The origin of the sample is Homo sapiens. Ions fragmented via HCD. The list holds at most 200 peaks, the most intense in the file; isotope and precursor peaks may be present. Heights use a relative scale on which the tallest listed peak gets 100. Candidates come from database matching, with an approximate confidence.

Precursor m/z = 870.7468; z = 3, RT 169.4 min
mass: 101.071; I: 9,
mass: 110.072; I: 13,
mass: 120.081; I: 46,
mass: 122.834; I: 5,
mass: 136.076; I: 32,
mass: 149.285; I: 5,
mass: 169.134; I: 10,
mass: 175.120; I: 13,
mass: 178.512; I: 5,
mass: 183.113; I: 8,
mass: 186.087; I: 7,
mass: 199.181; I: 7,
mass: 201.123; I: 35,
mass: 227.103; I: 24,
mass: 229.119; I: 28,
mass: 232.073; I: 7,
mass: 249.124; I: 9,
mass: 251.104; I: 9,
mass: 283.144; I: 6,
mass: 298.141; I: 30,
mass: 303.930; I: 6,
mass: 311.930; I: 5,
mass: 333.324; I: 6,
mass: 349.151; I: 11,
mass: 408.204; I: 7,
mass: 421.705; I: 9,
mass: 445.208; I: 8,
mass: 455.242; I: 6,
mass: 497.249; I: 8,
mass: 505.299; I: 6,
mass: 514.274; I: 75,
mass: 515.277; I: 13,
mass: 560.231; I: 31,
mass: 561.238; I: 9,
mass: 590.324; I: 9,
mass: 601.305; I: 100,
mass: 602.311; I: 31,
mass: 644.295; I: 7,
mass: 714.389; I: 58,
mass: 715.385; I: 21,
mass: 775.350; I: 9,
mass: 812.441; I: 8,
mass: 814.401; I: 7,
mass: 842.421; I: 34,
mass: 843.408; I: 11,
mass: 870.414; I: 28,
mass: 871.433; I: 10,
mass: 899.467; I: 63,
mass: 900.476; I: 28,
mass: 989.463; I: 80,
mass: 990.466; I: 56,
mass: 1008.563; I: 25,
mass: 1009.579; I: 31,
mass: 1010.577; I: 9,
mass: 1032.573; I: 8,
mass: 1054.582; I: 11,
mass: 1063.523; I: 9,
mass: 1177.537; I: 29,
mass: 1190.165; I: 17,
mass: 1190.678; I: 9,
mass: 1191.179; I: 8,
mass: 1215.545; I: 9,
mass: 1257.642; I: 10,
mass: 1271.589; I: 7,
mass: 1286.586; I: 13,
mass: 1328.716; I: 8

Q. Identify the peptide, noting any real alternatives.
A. C[Carbamidomethyl]ALVHNFFPEAFDYGQLSPQNR 0.99

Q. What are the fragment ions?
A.
  101.07 imm(Q)
  110.07 imm(H)
  120.08 imm(F)
  136.08 imm(Y)
  175.12 y_1
  183.11 internal-LS-H2O
  186.09 internal-GQ
  201.12 internal-LS
  227.10 internal-PE
  232.07 b_2
  249.12 y_4-NH3^2
  298.14 internal-PEA
  349.15 internal-YGQ
  421.71 b_7^2
  445.21 internal-FPEA
  497.25 y_4-NH3
  514.27 y_4
  515.28 y_4 isotope
  560.23 internal-PEAFD
  561.24 internal-PEAFD isotope
  601.31 y_5
  602.31 y_5 isotope
  714.39 y_6
  899.47 y_8
  900.48 y_8 isotope
  989.46 b_8
  990.47 b_8 isotope
  1177.54 y_10
  1215.55 b_10
  1286.59 b_11

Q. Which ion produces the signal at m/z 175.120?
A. The peak at m/z 175.120 comes from y_1, that is, the last residue (R), charge 1+.

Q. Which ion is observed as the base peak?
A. The signal at m/z 601.305 is annotated y_5: the last 5 residues (SPQNR), charge 1+.